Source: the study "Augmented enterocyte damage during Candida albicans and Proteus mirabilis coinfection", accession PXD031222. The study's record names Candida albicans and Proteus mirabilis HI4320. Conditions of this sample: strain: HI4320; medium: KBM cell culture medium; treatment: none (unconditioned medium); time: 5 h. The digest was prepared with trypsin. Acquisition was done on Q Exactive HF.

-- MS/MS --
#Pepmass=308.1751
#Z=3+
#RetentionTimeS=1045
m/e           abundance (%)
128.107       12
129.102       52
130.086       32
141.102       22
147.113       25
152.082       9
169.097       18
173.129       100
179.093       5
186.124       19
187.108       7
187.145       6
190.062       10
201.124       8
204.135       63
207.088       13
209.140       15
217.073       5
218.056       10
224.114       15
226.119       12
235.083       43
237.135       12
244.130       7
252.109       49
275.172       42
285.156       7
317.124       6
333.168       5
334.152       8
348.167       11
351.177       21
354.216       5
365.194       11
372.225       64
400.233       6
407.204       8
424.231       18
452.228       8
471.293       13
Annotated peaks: 129.102 -> y1-18; 130.086 -> y1-17; 141.102 -> int(PA-28); 147.113 -> y1; 169.097 -> int(PA); 173.129 -> a2; 186.124 -> y2-18; 187.108 -> y2-17; 201.124 -> b2; 204.135 -> y2; 209.140 -> int(HV-28); 224.114 -> int(NH-28); 226.119 -> int(PAG); 237.135 -> int(HV); 252.109 -> int(NH); 275.172 -> y3; 351.177 -> int(NHV); 354.216 -> y4-18; 365.194 -> int(LNH); 372.225 -> y4; 424.231 -> a4; 452.228 -> b4; 471.293 -> y5
Call: SLNHVPAGK [confident]
PTMs: none
Formula: C40H67N13O12
Explained intensity: 79%
Bond coverage: 6 of 8
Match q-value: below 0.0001
Protein: Inorganic pyrophosphatase (ppa, B4F297)
Protein positions: 2-10
Species: Proteus mirabilis